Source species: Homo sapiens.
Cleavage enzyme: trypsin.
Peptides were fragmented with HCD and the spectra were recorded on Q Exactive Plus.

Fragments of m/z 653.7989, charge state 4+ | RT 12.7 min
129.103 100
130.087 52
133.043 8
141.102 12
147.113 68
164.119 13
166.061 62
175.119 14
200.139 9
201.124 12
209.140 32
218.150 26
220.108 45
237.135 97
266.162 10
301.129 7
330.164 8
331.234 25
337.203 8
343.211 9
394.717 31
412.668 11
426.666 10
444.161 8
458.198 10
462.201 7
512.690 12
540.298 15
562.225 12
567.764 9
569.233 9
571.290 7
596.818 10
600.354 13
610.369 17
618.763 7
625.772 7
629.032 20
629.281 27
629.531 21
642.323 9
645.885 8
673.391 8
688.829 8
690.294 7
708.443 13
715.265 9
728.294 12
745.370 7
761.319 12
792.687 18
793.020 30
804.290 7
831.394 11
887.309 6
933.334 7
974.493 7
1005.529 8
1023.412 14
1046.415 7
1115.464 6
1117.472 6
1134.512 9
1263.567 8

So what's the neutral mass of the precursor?
It comes to 2611.166 Da, via (m/z − 1.00728) × 4.

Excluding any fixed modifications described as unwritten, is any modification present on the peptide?
Yes, record carbamidomethylation on C5, carbamidomethylation on C6 and carbamidomethylation on C13.

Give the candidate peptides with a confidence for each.
VHKEC[Carbamidomethyl]C[Carbamidomethyl]HGDLLEC[Carbamidomethyl]ADDRADLAK, probability 99%

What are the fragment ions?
{"y1-18": 129.10, "y1-17": 130.09, "immonium C(cam)": 133.04, "y1": 147.11, "y2-18": 200.14, "y2-17": 201.12, "a2": 209.14, "y2": 218.15, "b2": 237.14, "int(HK)": 266.16, "y3": 331.23, "y6^2+": 337.20, "y7^2+": 394.72, "int(ADDR)": 458.20, "b9^2+": 562.23, "y10^2+": 567.76, "b10^2+": 618.76, "y21^4+": 629.03, "y21^4+ M+1": 629.28, "y21^4+ M+2": 629.53, "y12^2+": 688.83, "y13^2+": 745.37, "b19^3+": 761.32, "y20^3+": 792.69, "y20^3+ M+1": 793.02, "y15^2+": 831.39, "y9": 974.49, "y19-18^2+": 1115.46, "y11": 1263.57}